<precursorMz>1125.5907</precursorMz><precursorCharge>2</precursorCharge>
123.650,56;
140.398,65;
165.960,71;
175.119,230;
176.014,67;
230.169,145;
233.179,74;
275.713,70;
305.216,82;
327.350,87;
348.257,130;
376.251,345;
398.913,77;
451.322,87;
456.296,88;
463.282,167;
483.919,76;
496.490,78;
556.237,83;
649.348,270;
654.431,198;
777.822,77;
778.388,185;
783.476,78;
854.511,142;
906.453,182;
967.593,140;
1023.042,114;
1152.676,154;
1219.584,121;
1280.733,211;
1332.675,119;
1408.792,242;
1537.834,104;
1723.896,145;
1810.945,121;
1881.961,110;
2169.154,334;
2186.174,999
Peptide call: (tmtpro)-ASGEEQQGQLAELM(ox)ALVR
P(correct): 90%
Close rivals: none in contention
PTMs: a TMTpro tag on the N-terminus and oxidation on M14
Molecular formula: C88[13C]7H161N25[15N]2O33S
Monoisotopic mass: 2249.1646 Da
Mass error: +1.0 ppm
Explained intensity: 53%
Bonds covered: 8 of 17
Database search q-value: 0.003
Observed mass: 2249.167 Da
Residues whose order the peaks leave open: G3-E4, Q7-Q9, A11-V17
Peak identities:
123.650,56 "?";
140.398,65 "?";
165.960,71 "?";
175.119,230 "y1";
176.014,67 "?";
230.169,145 "?";
233.179,74 "?";
275.713,70 "?";
305.216,82 "whole tag";
327.350,87 "?";
348.257,130 "a1";
376.251,345 "b1";
398.913,77 "?";
451.322,87 "?";
456.296,88 "?";
463.282,167 "b2";
483.919,76 "?";
496.490,78 "?";
556.237,83 "?";
649.348,270 "b4";
654.431,198 "y6-CH4SO";
777.822,77 "?";
778.388,185 "b5";
783.476,78 "y7-CH4SO";
854.511,142 "y8-CH4SO";
906.453,182 "b6";
967.593,140 "y9-CH4SO";
1023.042,114 "?";
1152.676,154 "y11-CH4SO";
1219.584,121 "b9";
1280.733,211 "y12-CH4SO";
1332.675,119 "b10";
1408.792,242 "y13-CH4SO";
1537.834,104 "y14-CH4SO";
1723.896,145 "y16-CH4SO";
1810.945,121 "?";
1881.961,110 "?";
2169.154,334 "?";
2186.174,999 "?"

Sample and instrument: Species sampled: Mus musculus. The sample: strain: C57BL/6J; genotype: wild type; mixed in run: ages 6, 15, 24 and 30 months. Digestion: trypsin. The instrument in this experiment was Orbitrap Fusion Lumos.